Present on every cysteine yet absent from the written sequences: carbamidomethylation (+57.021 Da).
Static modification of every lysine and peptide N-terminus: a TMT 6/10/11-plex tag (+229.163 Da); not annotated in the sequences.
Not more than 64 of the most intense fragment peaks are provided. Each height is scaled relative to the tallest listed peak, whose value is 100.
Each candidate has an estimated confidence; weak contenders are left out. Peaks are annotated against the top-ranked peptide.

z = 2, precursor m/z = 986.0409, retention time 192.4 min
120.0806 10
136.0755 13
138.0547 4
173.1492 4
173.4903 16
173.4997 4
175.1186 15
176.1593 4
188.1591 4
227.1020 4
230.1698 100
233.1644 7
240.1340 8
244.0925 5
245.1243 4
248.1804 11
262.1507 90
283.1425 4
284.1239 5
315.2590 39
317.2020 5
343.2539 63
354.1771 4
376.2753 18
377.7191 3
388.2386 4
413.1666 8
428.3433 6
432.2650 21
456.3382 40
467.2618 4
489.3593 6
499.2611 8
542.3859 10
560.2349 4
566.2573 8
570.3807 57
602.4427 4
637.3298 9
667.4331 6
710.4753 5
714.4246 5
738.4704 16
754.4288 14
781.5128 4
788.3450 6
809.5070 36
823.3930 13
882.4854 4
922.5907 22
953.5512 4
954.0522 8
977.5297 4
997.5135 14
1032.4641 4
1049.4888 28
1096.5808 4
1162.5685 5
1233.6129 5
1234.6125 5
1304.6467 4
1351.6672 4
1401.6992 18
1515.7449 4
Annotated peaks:
  175.12 y1+
  262.15 y2+
  637.33 y5+
  823.39 y7+
  1049.49 y9+
  1162.57 y10+
  1233.61 y11+
  1304.65 y12+
  1401.70 y13+
  1515.74 y14+
  343.25 b1+
  456.34 b2+
  570.38 b3+
  667.43 b4+
  738.47 b5+
  809.51 b6+
  922.59 b7+
  245.12 y2-NH3+
  1032.46 y9-NH3+
  315.26 a1+
  428.34 a2+
  542.39 a3+
  710.48 a5+
  781.51 a6+
  977.53 p-NH3++
  227.10 internal PE
  240.13 internal PAA
  284.12 internal PEG
  354.18 internal NPAA
  413.17 internal PEGQ[+0.9840]
  560.23 internal PEGQ[+0.9840]F
  120.08 imm. F
  230.17 whole tag
  1234.61 y11+ 13C
Peptide: ILNPAAIPEGQ[+0.9840]FIDSR
Match probability: 95%
Elemental formula: C86[13C]4H144N21[15N]O27 | Theoretical neutral mass: 1970.0676 Da | Share of listed intensity explained: 75% | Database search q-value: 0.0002

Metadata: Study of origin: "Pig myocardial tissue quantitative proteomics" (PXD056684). Sample: Sus scrofa domesticus. Sample details: strain: Large White; material: myocardial tissue. Proteins were digested with trypsin. The spectra come from Orbitrap Fusion, and fragmentation was by HCD.